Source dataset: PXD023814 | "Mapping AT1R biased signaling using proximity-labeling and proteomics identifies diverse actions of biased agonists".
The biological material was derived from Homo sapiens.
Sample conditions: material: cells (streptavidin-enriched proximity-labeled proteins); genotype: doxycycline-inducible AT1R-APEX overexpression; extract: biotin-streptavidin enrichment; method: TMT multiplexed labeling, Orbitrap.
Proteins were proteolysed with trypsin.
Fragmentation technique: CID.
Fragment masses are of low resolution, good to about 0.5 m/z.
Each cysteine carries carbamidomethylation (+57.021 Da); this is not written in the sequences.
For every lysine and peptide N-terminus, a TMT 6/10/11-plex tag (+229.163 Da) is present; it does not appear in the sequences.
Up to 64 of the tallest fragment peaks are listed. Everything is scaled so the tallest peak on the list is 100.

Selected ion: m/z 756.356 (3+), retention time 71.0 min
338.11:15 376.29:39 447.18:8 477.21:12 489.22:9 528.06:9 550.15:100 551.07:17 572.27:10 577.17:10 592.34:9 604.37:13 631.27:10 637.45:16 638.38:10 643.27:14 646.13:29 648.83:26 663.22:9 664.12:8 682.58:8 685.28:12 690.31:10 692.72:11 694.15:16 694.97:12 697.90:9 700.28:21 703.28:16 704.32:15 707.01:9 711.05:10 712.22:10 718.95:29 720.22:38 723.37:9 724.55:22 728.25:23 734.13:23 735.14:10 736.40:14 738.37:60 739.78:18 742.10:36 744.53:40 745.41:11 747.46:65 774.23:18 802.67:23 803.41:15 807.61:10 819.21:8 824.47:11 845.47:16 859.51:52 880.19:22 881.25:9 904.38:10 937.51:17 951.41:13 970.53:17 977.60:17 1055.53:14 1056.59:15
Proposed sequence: ILGDCYYCICGLPDYR
Assignment confidence: probable, 90%
Lower-ranked matches: none found
Share of listed intensity explained: 28% | Cleavages seen: 7 of 15 | Species: Homo sapiens | Residues whose order the peaks leave open: I1-Y6, C8-I9, P13-D14, Y15-R16
Labelled peaks: 338.11 (y2), 550.15 (y4), 551.07 (y4 isotope), 577.17 (y9^2+), 663.22 (y5), 694.15 (b9^2+), 720.22 (y6), 774.23 (b10^2+), 802.67 (b11^2+), 859.51 (b12^2+), 880.19 (y7), 881.25 (y7 isotope), 951.41 (b6)